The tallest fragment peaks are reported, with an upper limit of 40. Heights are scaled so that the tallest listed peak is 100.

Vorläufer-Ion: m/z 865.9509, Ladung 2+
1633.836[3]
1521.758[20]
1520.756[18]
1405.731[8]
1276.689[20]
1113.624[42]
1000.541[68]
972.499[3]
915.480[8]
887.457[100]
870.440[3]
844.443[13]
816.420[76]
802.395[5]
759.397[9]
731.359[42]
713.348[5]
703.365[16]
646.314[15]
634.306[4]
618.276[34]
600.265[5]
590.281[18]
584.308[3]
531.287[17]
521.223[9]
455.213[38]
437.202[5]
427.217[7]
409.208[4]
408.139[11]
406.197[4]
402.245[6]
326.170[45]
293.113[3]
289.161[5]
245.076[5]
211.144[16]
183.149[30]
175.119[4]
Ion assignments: 887.457 is y8; 816.420 is y7; 1000.541 is y9; 326.170 is b3; 1113.624 is y10; 731.359 is b6; 455.213 is b4; 618.276 is b5; 183.149 is a2; 1276.689 is y11; 1521.758 is y13+i; 1520.756 is y13; 590.281 is a5; 531.287 is y4; 211.144 is b2; 703.365 is y12^2; 646.314 is y5; 844.443 is b7; 408.139 is DEY internal; 521.223 is LDEY internal; 759.397 is y6; 915.480 is b8; 1405.731 is y12; 427.217 is a4; 402.245 is y3; 289.161 is y2; 713.348 is b6-H2O; 437.202 is b4-H2O; 245.076 is DE internal; 600.265 is b5-H2O; 175.119 is y1; 406.197 is EYL internal; 1633.836 is y14; 293.113 is EY internal; 972.499 is b9
Proposed peptides:
1. PLDEYLIAGIDEINR, very strong
PTMs: none | Formula: C77H123N19O26 | Calculated mass: 1729.8887 Da | Error: -0.8 ppm | Intensity explained: 97% | Cleavages seen: 14 of 14 | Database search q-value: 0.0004

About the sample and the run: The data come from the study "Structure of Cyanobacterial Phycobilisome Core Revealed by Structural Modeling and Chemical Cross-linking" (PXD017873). Sample origin: Synechocystis sp. PCC 6803 substr. GT-S. Recorded for this sample: treatment: BS3 chemical cross-linking. Proteins were digested with trypsin. Measured on Q Exactive HF.